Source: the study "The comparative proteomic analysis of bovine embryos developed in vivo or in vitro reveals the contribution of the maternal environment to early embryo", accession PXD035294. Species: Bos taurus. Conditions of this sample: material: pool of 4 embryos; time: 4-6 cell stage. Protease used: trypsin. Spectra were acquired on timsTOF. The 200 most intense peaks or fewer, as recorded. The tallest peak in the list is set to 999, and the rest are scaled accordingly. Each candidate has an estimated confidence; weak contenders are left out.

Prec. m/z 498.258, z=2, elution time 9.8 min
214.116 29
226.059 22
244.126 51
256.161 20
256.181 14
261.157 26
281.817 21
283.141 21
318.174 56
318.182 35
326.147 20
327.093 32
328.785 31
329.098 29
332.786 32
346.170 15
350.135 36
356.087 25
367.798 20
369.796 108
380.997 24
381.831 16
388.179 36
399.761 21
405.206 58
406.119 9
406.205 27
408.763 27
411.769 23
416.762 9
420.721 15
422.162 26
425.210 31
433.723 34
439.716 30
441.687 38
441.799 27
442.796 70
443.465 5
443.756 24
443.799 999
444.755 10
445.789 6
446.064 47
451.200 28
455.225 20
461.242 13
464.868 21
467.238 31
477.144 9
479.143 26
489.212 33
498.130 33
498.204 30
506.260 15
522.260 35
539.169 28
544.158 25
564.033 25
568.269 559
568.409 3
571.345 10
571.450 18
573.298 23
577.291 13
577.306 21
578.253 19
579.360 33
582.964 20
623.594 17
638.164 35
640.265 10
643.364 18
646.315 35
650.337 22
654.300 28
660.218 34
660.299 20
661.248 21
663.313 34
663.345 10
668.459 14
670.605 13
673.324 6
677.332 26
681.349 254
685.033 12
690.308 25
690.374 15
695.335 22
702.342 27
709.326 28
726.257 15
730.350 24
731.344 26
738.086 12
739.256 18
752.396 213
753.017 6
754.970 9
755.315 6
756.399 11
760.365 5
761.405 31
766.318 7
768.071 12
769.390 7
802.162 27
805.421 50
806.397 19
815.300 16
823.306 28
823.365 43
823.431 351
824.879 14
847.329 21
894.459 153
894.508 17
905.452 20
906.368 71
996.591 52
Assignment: TAAAIYSGNK, probability 99%
Formula: C43H70N12O15; Bonds covered: 8 of 9; Protein: UDP-glucose ceramide glucosyltransferase-like 1 (UGGT2, A0AAA9RVW3); Residues: 815-824; Observed mass: 994.501 Da
Peaks accounted for:
214.116,int. AAA
244.126,b3
261.157,y2
318.174,y3
388.179,y4-NH3
405.206,y4
422.162,int. YSGN
568.269,y5
573.298,b6-H2O
663.345,y6-H2O
681.349,y6
752.396,y7
805.421,y8-H2O
806.397,y8-NH3
823.431,y8
894.459,y9